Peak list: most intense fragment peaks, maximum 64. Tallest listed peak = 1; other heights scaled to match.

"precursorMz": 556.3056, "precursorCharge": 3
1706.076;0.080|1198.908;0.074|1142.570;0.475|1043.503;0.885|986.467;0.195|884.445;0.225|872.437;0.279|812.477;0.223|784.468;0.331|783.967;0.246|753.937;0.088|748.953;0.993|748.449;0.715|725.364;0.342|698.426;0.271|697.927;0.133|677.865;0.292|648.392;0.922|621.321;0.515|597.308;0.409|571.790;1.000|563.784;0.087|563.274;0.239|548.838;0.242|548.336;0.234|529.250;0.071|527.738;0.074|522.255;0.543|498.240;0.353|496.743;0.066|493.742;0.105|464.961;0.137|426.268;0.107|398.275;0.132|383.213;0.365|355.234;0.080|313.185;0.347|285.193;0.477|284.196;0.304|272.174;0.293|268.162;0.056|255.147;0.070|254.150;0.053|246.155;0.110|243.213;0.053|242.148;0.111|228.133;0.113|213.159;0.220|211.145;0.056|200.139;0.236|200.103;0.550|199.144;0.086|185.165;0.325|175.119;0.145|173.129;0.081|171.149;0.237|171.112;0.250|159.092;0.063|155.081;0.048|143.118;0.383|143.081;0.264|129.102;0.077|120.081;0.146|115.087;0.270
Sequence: AAGLLVVGNFQVDHAR
Conf.: very high
Modified residues: none | Elemental formula: C74H119N23O21 | Calculated mass: 1665.8951 Da | Mass error: -0.1 ppm | Bonds covered: 14 of 15 | Source protein: Transmembrane protein 150A (TMEM150A, Q86TG1) | Residues: 122-137 | Observed mass: 1665.895 Da
Explained peaks: a2 115.087 | F immonium 120.081 | b2 143.081 | int(GL-CO) 143.118 | int(GL) 171.112 | int(VV-CO) 171.149 | y1 175.119 | int(LV-CO) 185.165 | int(VV) 199.144 | b3 200.103 | int(QV-CO) 200.139 | int(LV) 213.159 | int(QV) 228.133 | int(AGL) 242.148 | y2 246.155 | int(GLL) 284.196 | a4 285.193 | b4 313.185 | int(AGLL) 355.234 | y3 383.213 | a5 398.275 | b5 426.268 | y8²⁺ 493.742 | y4 498.240 | y9²⁺ 522.255 | y10-NH3²⁺ 563.274 | y10²⁺ 571.790 | y5 597.308 | y11²⁺ 621.321 | y12²⁺ 677.865 | y6 725.364 | y7 872.437 | y8 986.467 | y9 1043.503 | y10 1142.570

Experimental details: Taxonomy: Homo sapiens. Fragmented using HCD.